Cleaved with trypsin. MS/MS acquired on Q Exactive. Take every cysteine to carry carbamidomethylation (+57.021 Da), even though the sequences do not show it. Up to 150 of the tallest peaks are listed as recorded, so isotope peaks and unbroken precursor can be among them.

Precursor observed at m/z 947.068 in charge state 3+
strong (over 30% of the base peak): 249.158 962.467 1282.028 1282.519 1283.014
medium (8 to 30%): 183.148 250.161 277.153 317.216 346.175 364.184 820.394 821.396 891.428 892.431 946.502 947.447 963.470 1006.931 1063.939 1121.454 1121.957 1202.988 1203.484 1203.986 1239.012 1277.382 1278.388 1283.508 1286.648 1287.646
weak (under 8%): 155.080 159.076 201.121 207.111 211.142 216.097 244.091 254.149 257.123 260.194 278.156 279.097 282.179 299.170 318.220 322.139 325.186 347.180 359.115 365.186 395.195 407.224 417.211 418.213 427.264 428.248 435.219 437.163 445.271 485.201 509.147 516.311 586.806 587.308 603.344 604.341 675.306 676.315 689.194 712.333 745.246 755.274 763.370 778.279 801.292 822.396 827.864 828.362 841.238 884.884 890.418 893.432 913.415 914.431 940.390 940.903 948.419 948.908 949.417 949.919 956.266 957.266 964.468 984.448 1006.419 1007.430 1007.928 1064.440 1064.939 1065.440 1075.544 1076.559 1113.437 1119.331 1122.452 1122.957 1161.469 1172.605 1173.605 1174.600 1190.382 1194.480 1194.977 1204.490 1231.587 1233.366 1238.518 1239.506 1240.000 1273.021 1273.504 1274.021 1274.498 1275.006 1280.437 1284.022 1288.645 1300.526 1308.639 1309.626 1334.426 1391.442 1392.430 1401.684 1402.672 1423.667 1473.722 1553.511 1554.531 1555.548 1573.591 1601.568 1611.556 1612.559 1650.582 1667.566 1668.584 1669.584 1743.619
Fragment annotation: int GP at 155.080, int SA at 159.076, int PI-CO at 183.148, int IS at 201.121, int PI at 211.142, int DQ-CO at 216.097, int DQ at 244.091, a2 at 249.158, a2 M+1 at 250.161, int AQG at 257.123, y2 at 260.194, b2 at 277.153, b2 M+1 at 278.156, int YD at 279.097, int PIA at 282.179, int QGL at 299.170, y3 at 317.216, y3 M+1 at 318.220, int SAY at 322.139, int GGPI at 325.186, b3-H2O at 346.175, b3-H2O M+1 at 347.180, int DDQ at 359.115, b3 at 364.184, b3 M+1 at 365.186, a4 at 407.224, b4-H2O at 417.211, b4-H2O M+1 at 418.213, y4-H2O at 427.264, y4-NH3 at 428.248, b4 at 435.219, int SAYD at 437.163, y4 at 445.271, int YDDD at 509.147, y5 at 516.311, y12^2 at 586.806, y6 at 603.344, y15^2 at 712.333, y7 at 763.370, y8 at 820.394, y8 M+1 at 821.396, y8 M+2 at 822.396, y17^2 at 827.864, y17^2 M+1 at 828.362, y18^2 at 884.884, y9 at 891.428, y9 M+1 at 892.431, y9 M+2 at 893.432, y19-NH3^2 at 940.390, y19^2 at 948.908, y19^2 M+1 at 949.417, y19^2 M+2 at 949.919, y10 at 962.467, y10 M+1 at 963.470, y10 M+2 at 964.468, y20^2 at 1006.419, y21^2 at 1063.939, y21^2 M+1 at 1064.440, y21^2 M+2 at 1064.939, y21^2 M+3 at 1065.440, y11 at 1075.544, y22^2 at 1121.454, y22^2 M+1 at 1121.957, y22^2 M+2 at 1122.452, y22^2 M+3 at 1122.957, y12 at 1172.605, y12 M+1 at 1173.605, y12 M+2 at 1174.600, y23-NH3^2 at 1194.480, y23-NH3^2 M+1 at 1194.977, y23^2 at 1202.988, y23^2 M+1 at 1203.484, y23^2 M+2 at 1203.986, y23^2 M+3 at 1204.490, y24^2 at 1238.518, y24^2 M+1 at 1239.012, y24^2 M+2 at 1239.506, y24^2 M+3 at 1240.000, y25-H2O^2 at 1273.021, y25-NH3^2 at 1273.504, y25^2 at 1282.028, y25^2 M+1 at 1282.519, y25^2 M+2 at 1283.014, y25^2 M+3 at 1283.508, y14 at 1286.648, y14 M+1 at 1287.646, y14 M+2 at 1288.645, y15 at 1423.667, b15 at 1667.566
Candidates: {"YISAYDDDQNCADGGPIAAGCSAQGLK plus a sodium ion in place of a proton (+21.982 Da), site not determined": "90%"}
Neutral mass: 2838.182 Da